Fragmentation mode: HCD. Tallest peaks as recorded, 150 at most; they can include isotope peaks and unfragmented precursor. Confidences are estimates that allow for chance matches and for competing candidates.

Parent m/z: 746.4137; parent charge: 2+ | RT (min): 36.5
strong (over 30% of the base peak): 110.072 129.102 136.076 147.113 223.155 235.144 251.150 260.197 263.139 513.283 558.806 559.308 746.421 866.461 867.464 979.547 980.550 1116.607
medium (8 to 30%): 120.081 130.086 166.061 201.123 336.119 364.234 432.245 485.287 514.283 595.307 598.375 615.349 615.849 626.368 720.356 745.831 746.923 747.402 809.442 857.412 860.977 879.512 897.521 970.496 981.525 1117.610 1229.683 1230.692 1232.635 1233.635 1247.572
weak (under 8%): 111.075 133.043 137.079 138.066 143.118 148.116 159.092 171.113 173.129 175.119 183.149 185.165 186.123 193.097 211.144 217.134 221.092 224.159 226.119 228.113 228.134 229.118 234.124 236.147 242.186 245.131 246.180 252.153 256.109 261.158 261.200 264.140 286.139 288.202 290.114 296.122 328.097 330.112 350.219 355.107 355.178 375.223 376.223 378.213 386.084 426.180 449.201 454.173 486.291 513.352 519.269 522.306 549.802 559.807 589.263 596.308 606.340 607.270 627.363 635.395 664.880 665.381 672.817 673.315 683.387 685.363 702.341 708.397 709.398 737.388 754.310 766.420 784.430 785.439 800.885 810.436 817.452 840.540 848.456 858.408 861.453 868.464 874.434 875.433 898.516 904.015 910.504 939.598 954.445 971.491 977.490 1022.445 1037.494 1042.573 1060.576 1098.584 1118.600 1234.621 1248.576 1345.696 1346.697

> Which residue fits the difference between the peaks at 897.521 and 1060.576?
That is a gap of 163.055, so it matches tyrosine (Y) (residue mass 163.063).

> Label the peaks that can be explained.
{"147.113": "y(1)", "260.197": "y(2)", "375.223": "y(3)", "432.245": "y(4)", "595.307": "y(5)", "708.397": "y(6)", "809.442": "y(7)", "866.461": "y(8)", "979.547": "y(9)", "1116.607": "y(10)", "558.806": "y(10)^2", "1229.683": "y(11)", "615.349": "y(11)^2", "664.880": "y(12)^2", "263.139": "b(2)", "513.283": "b(4)", "626.368": "b(5)", "683.387": "b(6)", "784.430": "b(7)", "897.521": "b(8)", "1060.576": "b(9)", "1232.635": "b(11)", "1345.696": "b(12)", "129.102": "y(1)-H2O", "130.086": "y(1)-NH3", "242.186": "y(2)-H2O", "848.456": "y(8)-H2O", "1098.584": "y(10)-H2O", "549.802": "y(10)-H2O^2", "606.340": "y(11)-H2O^2", "245.131": "b(2)-H2O", "766.420": "b(7)-H2O", "879.512": "b(8)-H2O", "1042.573": "b(9)-H2O", "235.144": "a(2)", "485.287": "a(4)", "598.375": "a(5)", "143.118": "internal IG-CO", "171.113": "internal IG", "193.097": "internal YG-CO", "201.123": "internal DL-CO", "221.092": "internal YG", "223.155": "internal LH-CO", "229.118": "internal DL", "251.150": "internal LH", "286.139": "internal GDL", "336.119": "internal YGD", "350.219": "internal VLH", "364.234": "internal LHI", "449.201": "internal IYGD", "110.072": "immonium H", "136.076": "immonium Y", "111.075": "immonium H 13C", "137.079": "immonium Y 13C", "148.116": "y(1) 13C", "224.159": "internal LH-CO 13C", "236.147": "a(2) 13C", "252.153": "internal LH 13C", "261.200": "y(2) 13C", "264.140": "b(2) 13C", "486.291": "a(4) 13C", "514.283": "b(4) 13C", "559.308": "y(10)^2 13C", "559.807": "y(10)^2 13C2", "596.308": "y(5) 13C", "615.849": "y(11)^2 13C", "665.381": "y(12)^2 13C", "709.398": "y(6) 13C", "785.439": "b(7) 13C", "867.464": "y(8) 13C", "868.464": "y(8) 13C2", "980.550": "y(9) 13C", "1117.610": "y(10) 13C", "1230.692": "y(11) 13C", "1233.635": "b(11) 13C", "1346.697": "b(12) 13C"}

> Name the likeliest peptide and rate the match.
YVLHIGTIYGDLK
Confidence: 0.99

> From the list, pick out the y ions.
y1, y2, y3, y4, y5, y6, y7, y8, y9, y10, y11 and y12.